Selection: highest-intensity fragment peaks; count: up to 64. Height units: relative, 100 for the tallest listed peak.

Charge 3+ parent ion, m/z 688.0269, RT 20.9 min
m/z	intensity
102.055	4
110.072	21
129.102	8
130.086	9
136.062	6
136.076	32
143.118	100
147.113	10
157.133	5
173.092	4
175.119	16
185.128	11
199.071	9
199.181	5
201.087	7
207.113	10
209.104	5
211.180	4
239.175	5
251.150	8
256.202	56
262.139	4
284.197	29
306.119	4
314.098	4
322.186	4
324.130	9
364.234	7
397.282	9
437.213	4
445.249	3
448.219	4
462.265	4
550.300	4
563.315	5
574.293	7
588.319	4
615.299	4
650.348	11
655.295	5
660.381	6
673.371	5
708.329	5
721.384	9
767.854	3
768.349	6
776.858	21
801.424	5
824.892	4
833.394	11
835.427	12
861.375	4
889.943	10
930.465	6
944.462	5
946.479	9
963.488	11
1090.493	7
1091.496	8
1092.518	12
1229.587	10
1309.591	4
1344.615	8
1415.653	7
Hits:
#1 [Carbamidomethyl]-ILILHADHEQNASTSTVR (0.80)
Assigned peaks: 102.055 [immonium E]; 110.072 [immonium H]; 143.118 [a1]; 175.119 [y1]; 209.104 [int. HA]; 251.150 [int. LH]; 256.202 [a2]; 284.197 [b2]; 322.186 [int. LHA]; 324.130 [int. HAD]; 364.234 [int. ILH]; 397.282 [b3]; 437.213 [int. LHAD]; 462.265 [y4]; 550.300 [b9++]; 563.315 [y5]; 615.299 [y11++]; 650.348 [y6]; 708.329 [y13++]; 721.384 [y7]; 767.854 [y14-H2O++]; 768.349 [y14-NH3++]; 776.858 [y14++]; 824.892 [y15-NH3++]; 833.394 [y15++]; 835.427 [y8]; 889.943 [y16++]; 946.479 [y17++]; 963.488 [y9]; 1092.518 [y10]; 1229.587 [y11]; 1344.615 [y12]; 1415.653 [y13]

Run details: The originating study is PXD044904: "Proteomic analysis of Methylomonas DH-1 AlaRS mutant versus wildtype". This one is from Methylomonas sp. The sample: strain: DH-1; material: cells; medium: nitrate mineral salts medium with 20% methane. The protease used was trypsin. The fragmentation method was HCD, and the measurements were made on Q Exactive Plus.